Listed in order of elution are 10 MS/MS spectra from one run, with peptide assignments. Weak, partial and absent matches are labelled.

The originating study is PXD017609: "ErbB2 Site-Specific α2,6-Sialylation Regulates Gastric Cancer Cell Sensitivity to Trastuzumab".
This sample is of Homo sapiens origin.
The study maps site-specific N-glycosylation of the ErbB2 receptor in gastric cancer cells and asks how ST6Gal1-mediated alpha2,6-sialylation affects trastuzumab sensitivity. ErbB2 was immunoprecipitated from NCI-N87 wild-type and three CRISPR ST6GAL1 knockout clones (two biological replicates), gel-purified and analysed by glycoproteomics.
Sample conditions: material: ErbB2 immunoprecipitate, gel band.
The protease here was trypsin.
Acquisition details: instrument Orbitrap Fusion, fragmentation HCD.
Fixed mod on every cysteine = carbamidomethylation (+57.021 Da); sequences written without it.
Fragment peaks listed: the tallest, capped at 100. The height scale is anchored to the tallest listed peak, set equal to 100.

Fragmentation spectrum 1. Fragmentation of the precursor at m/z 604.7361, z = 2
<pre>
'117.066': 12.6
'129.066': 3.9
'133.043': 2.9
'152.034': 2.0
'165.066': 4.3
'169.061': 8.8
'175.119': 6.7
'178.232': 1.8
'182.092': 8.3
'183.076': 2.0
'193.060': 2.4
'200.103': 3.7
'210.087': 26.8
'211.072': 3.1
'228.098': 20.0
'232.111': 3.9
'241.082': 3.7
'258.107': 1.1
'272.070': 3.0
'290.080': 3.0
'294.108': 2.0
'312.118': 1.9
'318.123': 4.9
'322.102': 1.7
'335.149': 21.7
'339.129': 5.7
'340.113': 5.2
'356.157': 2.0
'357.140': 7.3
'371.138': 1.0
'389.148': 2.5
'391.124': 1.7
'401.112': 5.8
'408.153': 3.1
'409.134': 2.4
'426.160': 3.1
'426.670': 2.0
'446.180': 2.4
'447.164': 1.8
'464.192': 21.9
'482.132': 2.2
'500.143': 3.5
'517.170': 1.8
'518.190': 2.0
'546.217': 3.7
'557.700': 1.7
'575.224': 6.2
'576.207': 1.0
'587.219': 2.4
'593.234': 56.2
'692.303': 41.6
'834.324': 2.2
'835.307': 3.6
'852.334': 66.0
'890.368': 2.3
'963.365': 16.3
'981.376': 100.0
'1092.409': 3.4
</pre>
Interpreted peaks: 133.04 is immonium C(cam) | 175.12 is y1 | 200.10 is a2 | 210.09 is b2-18 | 211.07 is b2-17 | 228.10 is b2 | 258.11 is internal QE | 272.07 is internal EC-18 | 290.08 is internal EC | 318.12 is y2-17 | 335.15 is y2 | 339.13 is b3-18 | 340.11 is b3-17 | 357.14 is b3 | 371.14 is internal ECV-18 | 389.15 is internal ECV | 426.67 is y6(2+) | 446.18 is y3-18 | 447.16 is y3-17 | 464.19 is y3 | 500.14 is b4-17 | 517.17 is b4 | 518.19 is internal ECVE | 546.22 is y8-18(2+) | 575.22 is y4-18 | 576.21 is y4-17 | 593.23 is y4 | 692.30 is y5 | 834.32 is y6-18 | 835.31 is y6-17 | 852.33 is y6 | 963.37 is y7-18 | 981.38 is y7 | 1092.41 is y8-17
Assignment: [+42.0106]-GQECVEECR - 85%
Molecular formula: C45H73N15O20S2
Backbone bonds with an ion: 7 of 8

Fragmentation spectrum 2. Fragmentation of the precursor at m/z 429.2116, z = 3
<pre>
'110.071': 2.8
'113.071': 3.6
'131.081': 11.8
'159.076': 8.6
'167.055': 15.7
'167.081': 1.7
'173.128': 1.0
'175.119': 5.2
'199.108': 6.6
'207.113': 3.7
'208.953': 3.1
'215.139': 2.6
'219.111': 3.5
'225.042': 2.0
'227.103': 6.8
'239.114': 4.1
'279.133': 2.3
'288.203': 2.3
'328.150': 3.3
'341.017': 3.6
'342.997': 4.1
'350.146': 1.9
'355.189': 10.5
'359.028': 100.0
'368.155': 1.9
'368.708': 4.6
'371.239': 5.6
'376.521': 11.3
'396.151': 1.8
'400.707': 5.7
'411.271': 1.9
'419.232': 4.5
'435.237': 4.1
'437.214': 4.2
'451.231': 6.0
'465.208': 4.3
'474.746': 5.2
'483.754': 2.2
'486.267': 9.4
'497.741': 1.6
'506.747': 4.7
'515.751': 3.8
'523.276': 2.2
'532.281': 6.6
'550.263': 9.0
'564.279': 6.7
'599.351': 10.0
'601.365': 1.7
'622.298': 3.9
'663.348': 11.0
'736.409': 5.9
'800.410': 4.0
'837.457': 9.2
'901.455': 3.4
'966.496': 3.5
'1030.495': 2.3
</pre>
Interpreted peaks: 110.07 is immonium H | 131.08 is a2 | 159.08 is b2 | 175.12 is y1 | 288.20 is y2 | 328.15 is internal PET | 350.15 is internal ETH-18 | 368.16 is internal ETH | 368.71 is y6-64(2+) | 371.24 is y3-64 | 376.52 is y9(3+) | 400.71 is y6(2+) | 419.23 is y7-64(2+) | 435.24 is y3 | 451.23 is y7(2+) | 465.21 is internal PETH | 483.75 is y8-64(2+) | 486.27 is y4-64 | 506.75 is y8-18(2+) | 515.75 is y8(2+) | 532.28 is y9-64(2+) | 550.26 is y4 | 564.28 is y9(2+) | 599.35 is y5-64 | 663.35 is y5 | 736.41 is y6-64 | 800.41 is y6 | 837.46 is y7-64 | 901.46 is y7 | 966.50 is y8-64 | 1030.50 is y8
Assignment: ASPETHLDM[+15.9949]LR - 99%
Molecular formula: C53H88N16O19S
Backbone bonds with an ion: 9 of 10
Termini: one end was not made by the enzyme

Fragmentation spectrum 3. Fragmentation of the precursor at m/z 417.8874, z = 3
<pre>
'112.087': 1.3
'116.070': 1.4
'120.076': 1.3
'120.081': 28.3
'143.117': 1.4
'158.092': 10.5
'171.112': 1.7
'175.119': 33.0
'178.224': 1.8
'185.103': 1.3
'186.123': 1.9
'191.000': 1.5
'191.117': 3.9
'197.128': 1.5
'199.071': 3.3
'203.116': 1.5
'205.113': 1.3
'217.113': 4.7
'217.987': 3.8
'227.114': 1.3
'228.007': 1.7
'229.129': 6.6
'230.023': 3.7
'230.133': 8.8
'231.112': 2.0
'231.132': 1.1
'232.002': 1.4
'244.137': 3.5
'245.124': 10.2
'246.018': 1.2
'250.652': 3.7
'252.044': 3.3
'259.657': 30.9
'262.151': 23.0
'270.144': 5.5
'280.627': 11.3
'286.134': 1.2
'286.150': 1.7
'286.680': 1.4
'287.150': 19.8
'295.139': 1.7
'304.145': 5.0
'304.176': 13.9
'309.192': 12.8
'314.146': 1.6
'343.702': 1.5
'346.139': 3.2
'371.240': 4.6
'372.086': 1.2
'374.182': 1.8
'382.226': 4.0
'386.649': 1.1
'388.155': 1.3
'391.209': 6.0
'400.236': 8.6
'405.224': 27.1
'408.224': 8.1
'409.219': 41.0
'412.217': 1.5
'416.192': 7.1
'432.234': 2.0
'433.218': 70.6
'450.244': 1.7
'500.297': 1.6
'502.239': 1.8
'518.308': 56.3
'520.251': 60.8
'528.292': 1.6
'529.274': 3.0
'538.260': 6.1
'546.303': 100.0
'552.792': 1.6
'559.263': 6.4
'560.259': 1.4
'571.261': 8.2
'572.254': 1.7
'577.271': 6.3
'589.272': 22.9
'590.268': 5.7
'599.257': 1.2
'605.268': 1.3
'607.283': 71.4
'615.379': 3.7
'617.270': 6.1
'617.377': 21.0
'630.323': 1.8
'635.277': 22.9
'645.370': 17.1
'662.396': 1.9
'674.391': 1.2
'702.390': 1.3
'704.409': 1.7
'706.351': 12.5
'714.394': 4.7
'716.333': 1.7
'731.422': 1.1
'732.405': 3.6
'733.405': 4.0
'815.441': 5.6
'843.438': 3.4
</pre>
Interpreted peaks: 112.09 is immonium R-17 | 120.08 is immonium F | 158.09 is y1-17 | 175.12 is y1 | 199.07 is internal SE[-18.0106] | 205.11 is y3(2+) | 217.11 is b3(2+) | 244.14 is y2-18 | 245.12 is y2-17 | 262.15 is y2 | 286.15 is internal RE | 287.15 is b2-17 | 295.14 is y5-18(2+) | 304.15 is y5(2+) | 304.18 is b2 | 346.14 is internal SE[-18.0106]F | 391.21 is y3-18 | 405.22 is a3 | 409.22 is y3 | 416.19 is b3-17 | 433.22 is b3 | 502.24 is y4-18 | 518.31 is a4 | 520.25 is y4 | 528.29 is b4-18 | 529.27 is b4-17 | 546.30 is b4 | 552.79 is y9(2+) | 589.27 is y5-18 | 607.28 is y5 | 617.38 is a5 | 645.37 is b5 | 704.41 is a6 | 706.35 is y6 | 714.39 is b6-18 | 732.41 is b6 | 815.44 is a7 | 843.44 is b7
Assignment: FRELVSE[-18.0106]FSR - 70%; alternatively FRELVS[-18.0106]EFSR - 15%

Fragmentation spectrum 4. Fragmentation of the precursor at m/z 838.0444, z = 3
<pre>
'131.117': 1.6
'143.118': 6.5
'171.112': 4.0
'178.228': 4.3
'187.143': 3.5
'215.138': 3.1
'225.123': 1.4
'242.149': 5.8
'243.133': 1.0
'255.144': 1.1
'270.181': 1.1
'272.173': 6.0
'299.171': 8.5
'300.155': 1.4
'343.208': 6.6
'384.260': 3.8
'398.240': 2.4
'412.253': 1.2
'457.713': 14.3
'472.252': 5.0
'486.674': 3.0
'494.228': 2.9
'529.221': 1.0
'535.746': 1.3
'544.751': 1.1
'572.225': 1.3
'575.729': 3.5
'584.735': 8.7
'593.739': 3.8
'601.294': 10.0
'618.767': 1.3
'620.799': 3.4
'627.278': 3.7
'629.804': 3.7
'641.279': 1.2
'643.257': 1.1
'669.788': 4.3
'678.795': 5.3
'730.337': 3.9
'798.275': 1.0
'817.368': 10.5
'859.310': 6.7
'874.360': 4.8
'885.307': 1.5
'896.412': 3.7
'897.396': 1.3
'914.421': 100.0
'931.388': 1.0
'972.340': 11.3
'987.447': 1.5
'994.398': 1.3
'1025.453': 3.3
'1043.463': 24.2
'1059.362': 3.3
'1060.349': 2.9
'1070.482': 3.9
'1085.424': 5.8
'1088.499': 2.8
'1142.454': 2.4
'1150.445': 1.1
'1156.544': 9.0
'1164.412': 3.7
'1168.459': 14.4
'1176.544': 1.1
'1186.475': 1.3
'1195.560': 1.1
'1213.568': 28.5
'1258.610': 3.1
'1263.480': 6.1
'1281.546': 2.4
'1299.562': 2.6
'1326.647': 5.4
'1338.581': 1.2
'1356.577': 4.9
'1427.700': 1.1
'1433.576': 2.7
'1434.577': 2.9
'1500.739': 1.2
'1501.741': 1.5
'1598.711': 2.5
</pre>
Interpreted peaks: 143.12 is internal LG-28 | 171.11 is internal LG | 187.14 is internal LT-28 | 215.14 is internal LT | 225.12 is internal LE-18 | 243.13 is internal LE | 255.14 is y2-17 | 272.17 is y2 | 300.16 is internal GLE | 343.21 is y3 | 457.71 is y8(2+) | 472.25 is y4 | 486.67 is b10(2+) | 494.23 is b11-98(2+) | 544.75 is b12-98(2+) | 584.74 is b12-18(2+) | 593.74 is b12(2+) | 601.29 is y5 | 629.80 is b14-98(2+) | 641.28 is b13-18(2+) | 643.26 is internal PSEEEA | 669.79 is b14-18(2+) | 678.80 is b14(2+) | 730.34 is y6 | 817.37 is y7 | 874.36 is b10-98 | 896.41 is y8-18 | 897.40 is y8-17 | 914.42 is y8 | 972.34 is b10 | 987.45 is b11-98 | 1025.45 is y9-18 | 1043.46 is y9 | 1085.42 is b11 | 1088.50 is b12-98 | 1156.54 is y10 | 1168.46 is b12-18 | 1186.48 is b12 | 1195.56 is y11-18 | 1213.57 is y11 | 1258.61 is b14-98 | 1281.55 is b13-18 | 1299.56 is b13 | 1326.65 is y12 | 1356.58 is b14 | 1427.70 is y13 | 1500.74 is b16-98 | 1501.74 is b16-98 iso1 | 1598.71 is b16
Assignment: SS[+79.9663]STRSGGGDLTLGLEPSEEEAPR - 25%; alternatively SSSTRS[+79.9663]GGGDLTLGLEPSEEEAPR - 25%; alternatively SSS[+79.9663]TRSGGGDLTLGLEPSEEEAPR - 20%; alternatively S[+79.9663]SSTRSGGGDLTLGLEPSEEEAPR - 15%

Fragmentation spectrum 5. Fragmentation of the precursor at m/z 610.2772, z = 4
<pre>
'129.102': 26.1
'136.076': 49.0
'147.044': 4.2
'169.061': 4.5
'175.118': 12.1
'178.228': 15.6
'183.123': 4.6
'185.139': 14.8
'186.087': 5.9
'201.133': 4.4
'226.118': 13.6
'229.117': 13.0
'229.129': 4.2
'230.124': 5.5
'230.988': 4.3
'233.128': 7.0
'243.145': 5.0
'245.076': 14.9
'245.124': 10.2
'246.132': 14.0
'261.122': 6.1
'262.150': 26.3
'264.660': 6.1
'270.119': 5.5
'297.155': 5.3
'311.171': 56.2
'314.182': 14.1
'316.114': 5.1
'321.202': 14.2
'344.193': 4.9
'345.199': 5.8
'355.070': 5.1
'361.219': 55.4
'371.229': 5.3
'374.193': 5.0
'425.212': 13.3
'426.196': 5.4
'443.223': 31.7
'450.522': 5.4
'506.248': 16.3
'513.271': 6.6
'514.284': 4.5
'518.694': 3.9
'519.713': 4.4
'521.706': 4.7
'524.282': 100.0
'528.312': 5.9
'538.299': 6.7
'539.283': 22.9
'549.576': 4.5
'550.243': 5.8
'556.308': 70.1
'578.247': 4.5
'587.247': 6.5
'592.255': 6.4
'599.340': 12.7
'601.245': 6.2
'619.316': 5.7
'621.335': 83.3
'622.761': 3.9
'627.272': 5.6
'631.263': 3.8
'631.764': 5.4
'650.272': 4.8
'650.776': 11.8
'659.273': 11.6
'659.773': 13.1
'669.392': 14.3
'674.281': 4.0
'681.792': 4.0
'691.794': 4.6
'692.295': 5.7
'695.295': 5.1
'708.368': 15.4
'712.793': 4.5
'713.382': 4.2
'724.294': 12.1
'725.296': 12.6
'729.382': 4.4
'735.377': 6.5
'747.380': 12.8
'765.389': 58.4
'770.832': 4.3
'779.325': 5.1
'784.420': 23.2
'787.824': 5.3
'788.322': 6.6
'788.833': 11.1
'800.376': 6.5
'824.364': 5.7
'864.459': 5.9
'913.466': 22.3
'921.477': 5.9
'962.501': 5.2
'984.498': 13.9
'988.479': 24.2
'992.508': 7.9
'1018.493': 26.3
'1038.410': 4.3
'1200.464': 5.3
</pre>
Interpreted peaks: no ion series assigned
Assignment: unassigned

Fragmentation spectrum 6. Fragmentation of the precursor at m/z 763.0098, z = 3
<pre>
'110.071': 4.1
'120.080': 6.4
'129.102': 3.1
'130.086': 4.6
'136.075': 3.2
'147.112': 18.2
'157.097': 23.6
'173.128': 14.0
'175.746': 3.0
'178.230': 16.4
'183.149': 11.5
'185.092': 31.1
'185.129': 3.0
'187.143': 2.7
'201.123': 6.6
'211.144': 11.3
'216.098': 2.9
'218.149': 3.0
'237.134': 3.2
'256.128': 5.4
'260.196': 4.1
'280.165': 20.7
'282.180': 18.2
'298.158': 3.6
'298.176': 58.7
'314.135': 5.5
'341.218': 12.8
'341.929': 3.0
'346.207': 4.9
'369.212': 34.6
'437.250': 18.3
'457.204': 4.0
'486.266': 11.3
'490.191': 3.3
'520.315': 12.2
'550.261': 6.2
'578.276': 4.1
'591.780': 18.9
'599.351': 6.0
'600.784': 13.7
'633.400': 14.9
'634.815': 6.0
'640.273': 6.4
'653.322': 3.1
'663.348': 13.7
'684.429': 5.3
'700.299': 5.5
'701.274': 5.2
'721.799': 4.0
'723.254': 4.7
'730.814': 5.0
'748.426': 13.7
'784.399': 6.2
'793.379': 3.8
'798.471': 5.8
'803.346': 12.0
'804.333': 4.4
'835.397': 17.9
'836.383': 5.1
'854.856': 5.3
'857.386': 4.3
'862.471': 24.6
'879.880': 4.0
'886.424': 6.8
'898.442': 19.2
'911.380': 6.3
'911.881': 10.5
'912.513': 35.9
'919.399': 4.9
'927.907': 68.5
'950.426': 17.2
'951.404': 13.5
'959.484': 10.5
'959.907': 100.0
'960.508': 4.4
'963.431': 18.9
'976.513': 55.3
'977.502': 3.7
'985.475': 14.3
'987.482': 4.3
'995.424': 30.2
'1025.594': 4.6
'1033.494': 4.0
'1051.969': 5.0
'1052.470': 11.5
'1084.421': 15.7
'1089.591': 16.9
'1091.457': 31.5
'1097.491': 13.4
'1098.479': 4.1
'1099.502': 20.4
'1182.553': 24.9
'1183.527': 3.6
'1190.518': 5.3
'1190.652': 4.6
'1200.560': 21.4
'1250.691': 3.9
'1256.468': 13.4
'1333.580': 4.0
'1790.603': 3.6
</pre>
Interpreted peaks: 120.08 is immonium F | 129.10 is y1-18 | 130.09 is y1-17 | 147.11 is y1 | 157.10 is a2 | 185.09 is b2 | 201.12 is y2-17 | 216.10 is internal AGS | 218.15 is y2 | 256.13 is internal APS | 280.17 is b3-18 | 282.18 is internal PLA | 298.18 is b3 | 314.14 is internal PSE | 341.22 is a4 | 346.21 is y4 | 369.21 is b4 | 486.27 is y6-64 | 550.26 is y6 | 599.35 is y7-64 | 663.35 is y7 | 803.35 is y17(2+) | 835.40 is y9 | 886.42 is y10-64 | 911.38 is y19(2+) | 911.88 is y19(2+) iso1 | 927.91 is y20-64(2+) | 950.43 is y10 | 959.91 is y20(2+) | 963.43 is y21-64(2+) | 995.42 is y21(2+) | 1033.49 is y11-64 | 1051.97 is y22(2+) | 1052.47 is y22(2+) iso1 | 1091.46 is b12 | 1097.49 is y11 | 1190.52 is b13 | 1333.58 is y13
Assignment: SPLAPSEGAGSDVFDGDLGM[+15.9949]GAAK + a sodium ion in place of a proton (+21.982 Da) (site open) - 90%

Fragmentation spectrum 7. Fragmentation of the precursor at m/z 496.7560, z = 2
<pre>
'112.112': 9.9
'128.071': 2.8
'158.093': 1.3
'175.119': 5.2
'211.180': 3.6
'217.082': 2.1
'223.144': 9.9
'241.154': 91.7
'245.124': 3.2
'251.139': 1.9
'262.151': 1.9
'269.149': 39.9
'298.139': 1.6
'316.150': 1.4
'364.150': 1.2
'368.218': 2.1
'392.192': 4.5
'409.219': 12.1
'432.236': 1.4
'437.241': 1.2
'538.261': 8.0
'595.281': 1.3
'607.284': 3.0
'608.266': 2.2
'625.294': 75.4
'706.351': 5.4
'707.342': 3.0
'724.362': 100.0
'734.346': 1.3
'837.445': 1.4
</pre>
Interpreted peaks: 128.07 is a1 | 158.09 is y1-17 | 175.12 is y1 | 217.08 is internal SE | 241.15 is a2 | 245.12 is y2-17 | 251.14 is b2-18 | 262.15 is y2 | 269.15 is b2 | 298.14 is internal VSE-18 | 316.15 is internal VSE | 364.15 is internal SEF | 368.22 is b3 | 392.19 is y3-17 | 409.22 is y3 | 437.24 is b4-18 | 538.26 is y4 | 607.28 is y5-18 | 608.27 is y5-17 | 625.29 is y5 | 706.35 is y6-18 | 724.36 is y6 | 837.45 is y7
Assignment: [+26.0157]-ELVSEFSR - 90%
Backbone bonds with an ion: 7 of 7

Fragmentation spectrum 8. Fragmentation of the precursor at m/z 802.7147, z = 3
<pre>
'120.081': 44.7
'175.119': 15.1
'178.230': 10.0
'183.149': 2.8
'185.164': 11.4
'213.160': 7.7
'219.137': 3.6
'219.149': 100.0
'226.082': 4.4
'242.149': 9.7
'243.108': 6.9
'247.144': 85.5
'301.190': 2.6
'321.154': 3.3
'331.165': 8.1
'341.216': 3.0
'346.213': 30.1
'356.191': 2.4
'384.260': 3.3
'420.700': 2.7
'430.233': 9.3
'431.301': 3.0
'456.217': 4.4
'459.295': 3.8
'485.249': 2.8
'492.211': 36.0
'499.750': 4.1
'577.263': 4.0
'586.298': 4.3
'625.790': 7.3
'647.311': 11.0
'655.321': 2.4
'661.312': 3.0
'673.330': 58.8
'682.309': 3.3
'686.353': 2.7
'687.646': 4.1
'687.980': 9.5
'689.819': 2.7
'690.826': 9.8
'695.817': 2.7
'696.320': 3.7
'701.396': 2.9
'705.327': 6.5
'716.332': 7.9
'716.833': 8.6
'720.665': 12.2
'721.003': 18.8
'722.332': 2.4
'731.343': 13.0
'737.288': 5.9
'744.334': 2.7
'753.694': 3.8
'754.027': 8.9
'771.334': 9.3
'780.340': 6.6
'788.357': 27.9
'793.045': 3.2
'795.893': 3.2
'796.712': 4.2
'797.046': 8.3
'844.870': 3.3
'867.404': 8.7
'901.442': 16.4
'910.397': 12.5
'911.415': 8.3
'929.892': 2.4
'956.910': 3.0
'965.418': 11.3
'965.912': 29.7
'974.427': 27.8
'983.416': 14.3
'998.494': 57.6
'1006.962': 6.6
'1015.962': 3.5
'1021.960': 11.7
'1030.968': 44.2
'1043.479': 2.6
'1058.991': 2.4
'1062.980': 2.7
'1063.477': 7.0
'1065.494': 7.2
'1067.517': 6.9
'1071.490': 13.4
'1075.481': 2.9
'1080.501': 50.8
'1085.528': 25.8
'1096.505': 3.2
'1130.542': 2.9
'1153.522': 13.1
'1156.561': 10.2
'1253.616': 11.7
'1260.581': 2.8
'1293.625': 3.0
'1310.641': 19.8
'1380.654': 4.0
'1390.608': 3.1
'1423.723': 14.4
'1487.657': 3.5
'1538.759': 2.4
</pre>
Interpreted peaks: 120.08 is immonium F | 175.12 is y1 | 185.16 is internal VI-28 | 213.16 is internal VI | 219.15 is a2 | 242.15 is internal IQ | 243.11 is internal QN | 247.14 is b2 | 321.15 is y2-17 | 341.22 is internal VIQ | 346.21 is b3 | 356.19 is internal IQN | 431.30 is a4 | 459.30 is b4 | 485.25 is y3 | 499.75 is y8(2+) | 586.30 is y4 | 647.31 is y12-17(2+) | 655.32 is y5-18 | 673.33 is y5 | 687.65 is y18(3+) | 687.98 is y18(3+) iso1 | 701.40 is b6 | 720.67 is y19(3+) | 721.00 is y19(3+) iso1 | 753.69 is y20(3+) | 754.03 is y20(3+) iso1 | 771.33 is y6-17 | 788.36 is y6 | 796.71 is parent-18(3+) | 797.05 is parent-17(3+) | 901.44 is y7 | 910.40 is y16(2+) | 965.91 is y17-17(2+) | 974.43 is y17(2+) | 983.42 is b8 | 998.49 is y8 | 1021.96 is y18-18(2+) | 1030.97 is y18(2+) | 1067.52 is y9-18 | 1071.49 is y19-18(2+) | 1080.50 is y19(2+) | 1085.53 is y9 | 1096.51 is b9 | 1153.52 is b10 | 1156.56 is y10 | 1253.62 is y11 | 1310.64 is y12 | 1423.72 is y13 | 1538.76 is y14
Assignment: FVVIQNEDLGPASPLDSTFYR + a calcium ion in place of two protons (+37.947 Da) (site open) - 90%

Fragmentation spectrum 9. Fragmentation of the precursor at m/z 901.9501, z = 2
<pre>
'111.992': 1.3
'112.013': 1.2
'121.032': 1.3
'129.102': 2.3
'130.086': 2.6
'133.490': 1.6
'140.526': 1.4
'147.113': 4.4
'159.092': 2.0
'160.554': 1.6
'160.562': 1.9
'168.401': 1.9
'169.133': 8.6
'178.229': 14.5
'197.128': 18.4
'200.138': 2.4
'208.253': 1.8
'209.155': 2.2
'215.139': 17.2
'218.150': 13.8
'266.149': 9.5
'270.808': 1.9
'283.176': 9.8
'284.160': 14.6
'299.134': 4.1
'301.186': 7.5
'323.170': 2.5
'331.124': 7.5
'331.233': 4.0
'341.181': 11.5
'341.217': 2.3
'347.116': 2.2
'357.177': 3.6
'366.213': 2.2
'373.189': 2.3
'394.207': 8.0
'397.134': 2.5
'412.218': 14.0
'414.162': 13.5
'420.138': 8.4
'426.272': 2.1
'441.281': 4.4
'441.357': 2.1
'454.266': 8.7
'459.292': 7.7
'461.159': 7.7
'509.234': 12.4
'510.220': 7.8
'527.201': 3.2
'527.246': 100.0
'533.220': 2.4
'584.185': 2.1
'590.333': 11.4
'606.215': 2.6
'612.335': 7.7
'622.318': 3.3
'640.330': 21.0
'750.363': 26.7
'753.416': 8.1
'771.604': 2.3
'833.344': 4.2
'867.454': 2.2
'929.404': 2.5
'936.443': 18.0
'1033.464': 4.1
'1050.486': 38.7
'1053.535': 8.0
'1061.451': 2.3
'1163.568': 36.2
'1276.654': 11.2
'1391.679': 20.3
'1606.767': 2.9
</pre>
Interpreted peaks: 129.10 is y1-18 | 130.09 is y1-17 | 147.11 is y1 | 159.09 is immonium W | 169.13 is a2 | 197.13 is b2 | 200.14 is y2-18 | 218.15 is y2 | 266.15 is b3-18 | 284.16 is b3 | 331.12 is internal SQD | 331.23 is y3 | 341.22 is internal LLN | 347.12 is internal WC | 357.18 is internal QDL | 373.19 is internal MQI | 394.21 is b4-18 | 412.22 is b4 | 420.14 is internal CMQ | 441.28 is y4-18 | 459.29 is y4 | 461.16 is internal NWC | 509.23 is b5-18 | 510.22 is b5-17 | 527.25 is b5 | 533.22 is internal CMQI | 590.33 is y5 | 606.22 is internal WCMQ | 612.34 is a6 | 622.32 is b6-18 | 640.33 is b6 | 750.36 is y6 | 753.42 is b7 | 867.45 is b8 | 936.44 is y7 | 1033.46 is y8-17 | 1050.49 is y8 | 1053.54 is b9 | 1163.57 is y9 | 1276.65 is y10 | 1391.68 is y11 | 1606.77 is y13
Assignment: [+26.0157]-LGSQDLLNWCMQIAK - 80%

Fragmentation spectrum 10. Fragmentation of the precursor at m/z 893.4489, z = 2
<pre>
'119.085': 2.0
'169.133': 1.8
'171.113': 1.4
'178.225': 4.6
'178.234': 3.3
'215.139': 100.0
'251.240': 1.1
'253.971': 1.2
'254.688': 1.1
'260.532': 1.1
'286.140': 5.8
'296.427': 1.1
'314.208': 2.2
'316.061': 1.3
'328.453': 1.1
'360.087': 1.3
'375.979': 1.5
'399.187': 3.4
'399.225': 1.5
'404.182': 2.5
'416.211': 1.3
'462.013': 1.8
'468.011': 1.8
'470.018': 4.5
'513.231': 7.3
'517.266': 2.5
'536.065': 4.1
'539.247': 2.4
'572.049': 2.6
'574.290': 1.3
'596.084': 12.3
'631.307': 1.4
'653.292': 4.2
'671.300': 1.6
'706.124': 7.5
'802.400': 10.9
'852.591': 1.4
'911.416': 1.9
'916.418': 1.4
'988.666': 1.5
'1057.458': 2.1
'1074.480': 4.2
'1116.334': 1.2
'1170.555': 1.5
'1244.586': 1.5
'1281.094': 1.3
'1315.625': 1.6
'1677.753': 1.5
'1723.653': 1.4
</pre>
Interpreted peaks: 171.11 is internal LG | 215.14 is y2 | 286.14 is internal GLD | 314.21 is y3 | 399.19 is internal PTAE | 399.23 is internal LGLD | 404.18 is internal PE[+14.0157]Y | 513.23 is internal PTAEN | 517.27 is internal PE[+14.0157]YL | 539.25 is b6-18 | 574.29 is internal PE[+14.0157]YLG | 653.29 is b7-18 | 671.30 is b7 | 911.42 is b9 | 1057.46 is b10-17 | 1074.48 is b10 | 1244.59 is b12
Assignment: GTPTAENPE[+14.0157]YLGLDVPV - 40%